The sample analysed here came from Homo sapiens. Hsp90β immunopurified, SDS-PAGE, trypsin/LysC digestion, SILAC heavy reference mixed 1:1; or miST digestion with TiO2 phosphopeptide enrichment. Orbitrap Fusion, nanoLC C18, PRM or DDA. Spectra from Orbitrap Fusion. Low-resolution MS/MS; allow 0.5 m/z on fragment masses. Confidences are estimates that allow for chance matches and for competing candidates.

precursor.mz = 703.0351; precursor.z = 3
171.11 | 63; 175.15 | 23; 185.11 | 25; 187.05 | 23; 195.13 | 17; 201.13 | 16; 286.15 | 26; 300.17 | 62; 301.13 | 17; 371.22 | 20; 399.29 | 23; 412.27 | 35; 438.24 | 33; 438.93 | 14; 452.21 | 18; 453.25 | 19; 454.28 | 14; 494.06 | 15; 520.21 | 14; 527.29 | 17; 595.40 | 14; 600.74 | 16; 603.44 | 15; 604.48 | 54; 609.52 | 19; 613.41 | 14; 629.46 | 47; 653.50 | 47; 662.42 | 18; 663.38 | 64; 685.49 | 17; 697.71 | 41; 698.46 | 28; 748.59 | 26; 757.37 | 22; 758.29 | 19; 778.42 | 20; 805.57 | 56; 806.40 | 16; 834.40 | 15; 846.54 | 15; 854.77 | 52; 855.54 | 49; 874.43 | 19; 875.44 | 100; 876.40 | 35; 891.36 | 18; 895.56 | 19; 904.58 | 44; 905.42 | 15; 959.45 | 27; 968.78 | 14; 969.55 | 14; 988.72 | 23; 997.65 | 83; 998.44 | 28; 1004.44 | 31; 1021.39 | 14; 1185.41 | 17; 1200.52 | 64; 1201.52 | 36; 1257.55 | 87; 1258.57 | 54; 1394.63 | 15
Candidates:
- LGEVVNTHGPVEPDK(+8)DNIR(+10): high, 99%
Mods: a heavy SILAC label on K15 and a heavy SILAC label on R19 | Elemental formula: C77[13C]12H145N21[15N]6O31 | Theoretical neutral mass: 2106.0824 Da | Explained intensity: 60% | Protein: Glycylpeptide N-tetradecanoyltransferase 1 (NMT1, P30419)
Peak identities: 171.11: b2, 185.11: y1, 300.17: b3, 371.22: a4, 399.29: b4, 412.27: y3, 438.24: y7²⁺, 527.29: y4, 600.74: y10²⁺, 603.44: y16³⁺, 629.46: y11²⁺, 663.38: y5, 748.59: y13²⁺, 778.42: y6, 805.57: y14²⁺, 854.77: y15²⁺, 875.44: y7, 876.40: y7 13C, 895.56: y16-H2O²⁺, 904.58: y16²⁺, 968.78: y17²⁺, 997.65: y18²⁺, 1004.44: y8, 1200.52: y10, 1201.52: y10 13C, 1257.55: y11, 1258.57: y11 13C, 1394.63: y12